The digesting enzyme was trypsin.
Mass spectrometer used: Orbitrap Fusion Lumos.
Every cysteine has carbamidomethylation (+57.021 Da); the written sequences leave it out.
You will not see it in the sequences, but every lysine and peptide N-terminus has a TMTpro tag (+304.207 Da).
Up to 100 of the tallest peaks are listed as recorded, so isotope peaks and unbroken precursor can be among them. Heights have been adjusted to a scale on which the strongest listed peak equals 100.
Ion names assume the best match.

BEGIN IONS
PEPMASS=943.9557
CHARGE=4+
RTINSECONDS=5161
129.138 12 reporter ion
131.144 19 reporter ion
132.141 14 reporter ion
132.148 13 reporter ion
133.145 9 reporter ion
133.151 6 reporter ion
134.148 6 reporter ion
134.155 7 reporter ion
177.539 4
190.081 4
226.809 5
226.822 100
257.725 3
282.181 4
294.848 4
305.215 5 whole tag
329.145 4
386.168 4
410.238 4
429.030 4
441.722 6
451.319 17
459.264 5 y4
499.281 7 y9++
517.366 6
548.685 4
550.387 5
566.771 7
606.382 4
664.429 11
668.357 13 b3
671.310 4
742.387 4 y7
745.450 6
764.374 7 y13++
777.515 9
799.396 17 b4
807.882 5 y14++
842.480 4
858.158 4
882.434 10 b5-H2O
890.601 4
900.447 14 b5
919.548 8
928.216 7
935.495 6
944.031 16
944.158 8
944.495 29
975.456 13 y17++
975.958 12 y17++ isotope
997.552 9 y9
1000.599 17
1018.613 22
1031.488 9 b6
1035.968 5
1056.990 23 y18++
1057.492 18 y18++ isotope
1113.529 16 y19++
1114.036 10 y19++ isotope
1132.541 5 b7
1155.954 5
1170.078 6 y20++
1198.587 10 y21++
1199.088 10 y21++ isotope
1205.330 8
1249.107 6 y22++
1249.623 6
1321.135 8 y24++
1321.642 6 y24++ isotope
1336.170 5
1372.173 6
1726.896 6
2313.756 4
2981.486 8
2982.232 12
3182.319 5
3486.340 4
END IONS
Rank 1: SEFMTMTSGTGLLYSTFSHYDDVRPGEVGQR (prob. 99%)
Chemical formula: C158[13C]7H251N41[15N]2O54S2 | Theoretical neutral mass: 3771.7834 Da | Error: +2.7 ppm | Share of listed intensity explained: 45%